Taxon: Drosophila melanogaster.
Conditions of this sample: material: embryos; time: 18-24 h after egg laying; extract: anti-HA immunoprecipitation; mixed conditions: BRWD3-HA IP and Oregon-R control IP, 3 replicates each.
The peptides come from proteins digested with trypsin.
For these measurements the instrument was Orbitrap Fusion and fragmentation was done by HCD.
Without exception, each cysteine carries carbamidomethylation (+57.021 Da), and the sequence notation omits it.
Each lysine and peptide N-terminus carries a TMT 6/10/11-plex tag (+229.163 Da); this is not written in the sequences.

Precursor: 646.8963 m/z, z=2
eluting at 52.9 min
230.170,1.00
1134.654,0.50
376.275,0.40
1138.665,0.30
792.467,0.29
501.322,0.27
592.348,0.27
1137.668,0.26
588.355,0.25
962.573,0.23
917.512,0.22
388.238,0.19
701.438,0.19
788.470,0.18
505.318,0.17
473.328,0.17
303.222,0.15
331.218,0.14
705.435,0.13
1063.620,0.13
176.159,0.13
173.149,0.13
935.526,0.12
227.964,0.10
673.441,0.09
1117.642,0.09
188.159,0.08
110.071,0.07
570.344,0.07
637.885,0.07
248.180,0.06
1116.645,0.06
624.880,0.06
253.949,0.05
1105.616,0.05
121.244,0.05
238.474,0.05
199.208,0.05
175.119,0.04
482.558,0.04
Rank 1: TGLSLSEK
Conf.: high
Mods: only the fixed ones | Precursor error: +2.1 ppm | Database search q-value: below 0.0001 | Taxon: Drosophila melanogaster | Precursor neutral mass: 1291.778 Da | Residues the ladder does not order: none
Labelled peaks:
230.170,1.00 intact tag
1134.654,0.50 ?
376.275,0.40 y1
1138.665,0.30 ?
792.467,0.29 y5
501.322,0.27 b3
592.348,0.27 y3
1137.668,0.26 ?
588.355,0.25 b4
962.573,0.23 y7
917.512,0.22 b7
388.238,0.19 b2
701.438,0.19 b5
788.470,0.18 b6
505.318,0.17 y2
473.328,0.17 a3
303.222,0.15 a1
331.218,0.14 b1
705.435,0.13 y4
1063.620,0.13 ?
176.159,0.13 ?
173.149,0.13 ?
935.526,0.12 ?
227.964,0.10 ?
673.441,0.09 a5
1117.642,0.09 ?
188.159,0.08 ?
110.071,0.07 ?
570.344,0.07 b4-18
637.885,0.07 precursor-18^2
248.180,0.06 ?
1116.645,0.06 ?
624.880,0.06 ?
253.949,0.05 ?
1105.616,0.05 ?
121.244,0.05 ?
238.474,0.05 ?
199.208,0.05 ?
175.119,0.04 ?
482.558,0.04 ?